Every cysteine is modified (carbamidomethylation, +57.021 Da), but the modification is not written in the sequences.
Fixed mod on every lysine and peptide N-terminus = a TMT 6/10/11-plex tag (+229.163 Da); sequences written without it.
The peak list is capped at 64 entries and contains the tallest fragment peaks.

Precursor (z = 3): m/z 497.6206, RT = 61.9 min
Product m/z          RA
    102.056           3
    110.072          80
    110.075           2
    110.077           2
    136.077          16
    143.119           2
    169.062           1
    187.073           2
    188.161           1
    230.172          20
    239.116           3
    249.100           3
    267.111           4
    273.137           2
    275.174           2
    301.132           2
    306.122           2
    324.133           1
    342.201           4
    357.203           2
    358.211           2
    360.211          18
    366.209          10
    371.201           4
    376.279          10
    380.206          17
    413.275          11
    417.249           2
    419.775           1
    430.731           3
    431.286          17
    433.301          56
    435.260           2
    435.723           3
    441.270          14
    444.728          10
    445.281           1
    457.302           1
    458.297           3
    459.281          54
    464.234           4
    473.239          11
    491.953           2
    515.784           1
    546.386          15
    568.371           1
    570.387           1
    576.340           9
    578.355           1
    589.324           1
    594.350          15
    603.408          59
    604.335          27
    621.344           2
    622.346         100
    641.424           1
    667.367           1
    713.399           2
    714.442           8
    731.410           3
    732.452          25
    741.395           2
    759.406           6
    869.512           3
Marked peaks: no ion series assigned
Likeliest peptide: no confident match
Measured neutral mass: 1489.840 Da

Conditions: The analysed material came from Desulfitobacterium hafniense DCB-2. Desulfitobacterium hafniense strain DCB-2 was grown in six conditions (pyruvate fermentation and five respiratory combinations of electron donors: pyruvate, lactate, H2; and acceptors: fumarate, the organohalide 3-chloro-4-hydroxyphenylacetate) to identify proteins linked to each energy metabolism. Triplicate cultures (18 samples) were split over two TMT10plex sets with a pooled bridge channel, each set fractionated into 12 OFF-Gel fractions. Sample conditions: strain: DCB-2; material: cells; extract: OFF-Gel peptide fraction; fraction: 09. The enzyme used for digestion was trypsin. How were the spectra acquired? On Orbitrap Fusion Lumos, using HCD.